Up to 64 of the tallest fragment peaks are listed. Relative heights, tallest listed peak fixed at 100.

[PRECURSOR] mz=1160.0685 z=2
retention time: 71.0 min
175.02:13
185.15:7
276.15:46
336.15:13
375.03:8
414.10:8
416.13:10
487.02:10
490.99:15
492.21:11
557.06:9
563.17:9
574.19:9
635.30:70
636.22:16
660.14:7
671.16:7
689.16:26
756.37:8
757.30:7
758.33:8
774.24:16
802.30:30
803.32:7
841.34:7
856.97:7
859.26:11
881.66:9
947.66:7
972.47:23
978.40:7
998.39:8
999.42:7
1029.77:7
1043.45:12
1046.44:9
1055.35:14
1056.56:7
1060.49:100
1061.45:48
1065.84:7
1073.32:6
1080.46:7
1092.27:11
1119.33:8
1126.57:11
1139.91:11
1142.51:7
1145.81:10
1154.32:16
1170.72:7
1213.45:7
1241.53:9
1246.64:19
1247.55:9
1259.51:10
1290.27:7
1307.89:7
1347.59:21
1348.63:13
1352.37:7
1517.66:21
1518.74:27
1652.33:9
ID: VVHC[Trioxidation]SDLGLTSVPTNIPFDTR
Est. probability: 0.90
Molecular formula: C99H159N27O35S; Calculated mass: 2318.1213 Da; Precursor error: +0.5 ppm; Matched intensity: 64%; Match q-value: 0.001; Protein: Asporin (ASPN, Q9BXN1); Order not shown by the fragments: V1-H3, S11-V12, P13-I16, P17-D19
Annotated peaks: 175.02 y1 | 276.15 y2 | 336.15 b3 | 487.02 b4 | 574.19 b5 | 635.30 y5 | 636.22 y5 M+1 | 671.16 b6-H2O | 689.16 b6 | 774.24 a7 | 802.30 b7 | 803.32 b7 M+1 | 841.34 b8-H2O | 859.26 b8 | 972.47 b9 | 1043.45 y9-NH3 | 1055.35 b10-H2O | 1060.49 y9 | 1061.45 y9 M+1 | 1073.32 b10 | 1241.53 b12-H2O | 1246.64 y11 | 1247.55 y11 M+1 | 1259.51 b12 | 1347.59 y12 | 1348.63 y12 M+1 | 1517.66 y14

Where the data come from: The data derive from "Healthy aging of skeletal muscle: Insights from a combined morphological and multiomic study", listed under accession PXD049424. The material is from Homo sapiens. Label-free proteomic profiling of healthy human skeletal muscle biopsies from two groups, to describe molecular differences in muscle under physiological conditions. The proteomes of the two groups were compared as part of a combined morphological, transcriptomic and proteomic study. Sample conditions: material: skeletal muscle biopsy; clinical group: healthy (no neuromuscular disorder); extract: whole tissue protein lysate, tryptic digest. Digestion was done with trypsin. Spectra were recorded on Orbitrap Fusion Lumos using HCD fragmentation. Expect fragment mass errors of up to 0.5 m/z.